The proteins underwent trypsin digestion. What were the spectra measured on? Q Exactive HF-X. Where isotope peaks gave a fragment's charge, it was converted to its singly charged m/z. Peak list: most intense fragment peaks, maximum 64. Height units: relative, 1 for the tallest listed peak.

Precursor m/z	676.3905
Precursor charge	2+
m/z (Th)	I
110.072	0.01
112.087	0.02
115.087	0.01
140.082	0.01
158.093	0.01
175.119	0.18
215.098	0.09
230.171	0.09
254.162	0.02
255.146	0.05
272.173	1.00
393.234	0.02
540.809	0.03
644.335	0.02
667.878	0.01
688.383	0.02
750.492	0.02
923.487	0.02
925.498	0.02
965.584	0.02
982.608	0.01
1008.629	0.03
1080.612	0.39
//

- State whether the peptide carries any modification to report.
  Yep: a TMT 6/10/11-plex tag on the N-terminus and a TMT 6/10/11-plex tag on K2.

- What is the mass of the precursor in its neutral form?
  Result 1350.766 Da; calc: (m/z − 1.00728) × 2.

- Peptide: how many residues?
  Number of residues: 7.

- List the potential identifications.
  [+229.1629]-YK[+229.1629]SQDPR
Match confidence: 0.95

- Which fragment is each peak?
  112.087 (imm. R-NH3), 158.093 (y1-NH3), 175.119 (y1), 230.171 (whole tag), 254.162 (y2-H2O), 255.146 (y2-NH3), 272.173 (y2), 393.234 (b1), 540.809 (b5²⁺), 667.878 (parent-NH3²⁺), 688.383 (K[+229.1629]SQD internal), 750.492 (b2), 965.584 (b4), 1080.612 (b5)

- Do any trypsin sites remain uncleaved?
  1 missed, following K2.

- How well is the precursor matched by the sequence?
  The expected m/z is 676.3903, making the error +0.2 ppm.

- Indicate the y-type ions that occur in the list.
  y1 and y2.